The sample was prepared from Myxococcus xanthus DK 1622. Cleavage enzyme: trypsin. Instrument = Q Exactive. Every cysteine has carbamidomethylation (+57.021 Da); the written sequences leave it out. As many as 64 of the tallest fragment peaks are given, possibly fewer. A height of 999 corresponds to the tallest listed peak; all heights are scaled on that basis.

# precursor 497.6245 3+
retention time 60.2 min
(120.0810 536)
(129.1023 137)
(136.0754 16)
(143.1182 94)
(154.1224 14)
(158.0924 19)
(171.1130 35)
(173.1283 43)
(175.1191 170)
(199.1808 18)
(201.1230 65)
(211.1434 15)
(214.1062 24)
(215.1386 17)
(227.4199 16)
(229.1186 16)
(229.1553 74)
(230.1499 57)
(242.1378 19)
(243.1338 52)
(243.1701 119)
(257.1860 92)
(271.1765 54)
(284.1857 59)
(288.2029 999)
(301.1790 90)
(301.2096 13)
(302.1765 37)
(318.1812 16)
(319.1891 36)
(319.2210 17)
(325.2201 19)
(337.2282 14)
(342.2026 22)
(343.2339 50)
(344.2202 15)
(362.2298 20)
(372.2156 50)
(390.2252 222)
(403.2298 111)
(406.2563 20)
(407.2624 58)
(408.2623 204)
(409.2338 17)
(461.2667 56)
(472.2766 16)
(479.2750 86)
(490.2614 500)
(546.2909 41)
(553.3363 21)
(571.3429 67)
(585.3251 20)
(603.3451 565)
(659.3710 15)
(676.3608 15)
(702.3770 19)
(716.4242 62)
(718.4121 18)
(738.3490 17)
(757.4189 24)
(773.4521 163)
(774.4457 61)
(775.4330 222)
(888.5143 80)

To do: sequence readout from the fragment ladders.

The precursor ion (m/z 497.6245, charge 3+) has a neutral mass of 1489.852 Da.

y ladder, read from the C-terminal end, beginning with water plus a proton (19.018):
y1 175.1191: +156.1013 = R
y2 288.2029: +113.0838 = L/I
y3 403.2298: +115.0269 = D
y4 490.2614: +87.0316 = S
y5 603.3451: +113.0837 = L/I
y6 716.4242: +113.0791 = L/I
y7 773.4521: +57.0279 = G
What remains between the final y ion and the whole peptide (MH+)? 717.41 = an unassigned stretch

From a start of one proton (1.007), the b ions read from the N-terminal end:
b2 230.1499: +229.1426 = tentatively K + T, order unknown
b3 343.2339: +113.0840 = L/I
b4 472.2766: +129.0427 = E
b5 571.3429: +99.0663 = V
b6 718.4121: +147.0692 = F
b7 775.4330: +57.0209 = G
b8 888.5143: +113.0813 = L/I

From these steps alone: (229.1426 Da)LEVFGLLSDLR. I and L are not distinguished.

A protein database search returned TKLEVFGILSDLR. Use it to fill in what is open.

TK weighs 229.143, for the gap of 229.1426.
Calculated mass 1489.850 Da; observed 1489.852 Da.

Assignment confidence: 99%
Assignments: y2 = 288.20, y5 = 603.35, imm(F) = 120.08, y4 = 490.26, b7 = 775.43, y1 = 175.12, y7 = 773.45, y3 = 403.23, internal GI-CO = 143.12, b8 = 888.51, b5 = 571.34, internal LS = 201.12, y6 = 716.42, b2 = 230.15, y2-NH3 = 271.18, internal LE = 243.13, b3 = 343.23, internal LS-CO = 173.13, y5++ = 302.18, internal GI = 171.11, b7-H2O = 757.42, internal LEV = 342.20, b5-H2O = 553.34, y1-NH3 = 158.09, b3-H2O = 325.22, b6 = 718.41, internal LE-CO = 215.14, internal FGI = 318.18, b4 = 472.28, internal EV = 229.12